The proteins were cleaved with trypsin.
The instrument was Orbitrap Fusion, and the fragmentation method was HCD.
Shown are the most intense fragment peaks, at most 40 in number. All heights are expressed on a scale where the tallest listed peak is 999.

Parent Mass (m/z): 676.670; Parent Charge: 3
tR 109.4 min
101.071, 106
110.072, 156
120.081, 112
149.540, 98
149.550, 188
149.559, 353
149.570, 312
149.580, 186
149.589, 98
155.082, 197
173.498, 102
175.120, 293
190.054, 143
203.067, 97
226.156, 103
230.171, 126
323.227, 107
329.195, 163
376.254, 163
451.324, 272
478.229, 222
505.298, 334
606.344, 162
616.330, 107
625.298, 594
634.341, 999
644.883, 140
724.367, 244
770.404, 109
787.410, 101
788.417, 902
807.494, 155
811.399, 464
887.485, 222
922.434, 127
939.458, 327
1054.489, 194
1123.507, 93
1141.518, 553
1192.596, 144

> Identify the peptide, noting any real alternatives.
[TMTpro]-AEEPGVSDQSVFSSER (confidence 99%)

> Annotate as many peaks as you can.
175.120,y1+
478.229,y4+
625.298,y5+
724.367,y6+
811.399,y7+
939.458,y8+
1054.489,y9+
1141.518,y10+
376.254,b1+
505.298,b2+
634.341,b3+
788.417,b5+
887.485,b6+
922.434,y8-NH3+
1123.507,y10-H2O+
616.330,b3-H2O+
770.404,b5-H2O+
606.344,a3+
155.082,PG internal
203.067,SD internal
101.071,imm(Q)
120.081,imm(F)

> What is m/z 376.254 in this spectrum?
It is b1+ at m/z 376.254: the first residue (A), charge 1+.

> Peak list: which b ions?
b1, b2, b3, b5 and b6.